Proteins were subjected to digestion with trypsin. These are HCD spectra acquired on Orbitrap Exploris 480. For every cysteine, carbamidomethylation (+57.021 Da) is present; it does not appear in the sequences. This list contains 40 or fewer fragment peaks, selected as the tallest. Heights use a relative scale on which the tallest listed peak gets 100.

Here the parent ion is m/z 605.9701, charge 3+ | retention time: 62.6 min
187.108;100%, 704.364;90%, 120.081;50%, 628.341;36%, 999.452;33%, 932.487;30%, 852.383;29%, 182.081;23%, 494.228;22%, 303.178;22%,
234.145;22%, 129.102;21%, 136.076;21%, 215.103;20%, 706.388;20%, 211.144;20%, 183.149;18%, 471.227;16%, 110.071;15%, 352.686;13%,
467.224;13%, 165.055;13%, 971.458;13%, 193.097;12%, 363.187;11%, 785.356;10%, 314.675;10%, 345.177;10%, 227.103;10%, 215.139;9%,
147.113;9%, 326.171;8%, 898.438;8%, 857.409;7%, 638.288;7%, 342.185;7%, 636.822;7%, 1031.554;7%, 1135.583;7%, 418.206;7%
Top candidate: DVEVTHGNFIPLMESK (confident, 99%)
Chemical formula: C80H126N20O26S; Mass error: +0.7 ppm; Explained intensity: 68%; Cleavages seen: 10 of 15; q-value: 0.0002; Measured neutral mass: 1814.888 Da
Assigned peaks: 110.071 is immonium H; 120.081 is immonium F; 129.102 is y(1)-H2O; 147.113 is y(1); 183.149 is int IP-CO; 187.108 is a(2); 211.144 is int IP; 215.103 is b(2); 234.145 is y(2); 342.185 is int PLM; 345.177 is y(3)-H2O; 352.686 is y(6)^2; 363.187 is y(3); 467.224 is int EVTH; 471.227 is int PLME; 494.228 is y(4); 636.822 is y(11)^2; 704.364 is y(6); 852.383 is b(8); 971.458 is a(9); 999.452 is b(9); 1135.583 is y(10)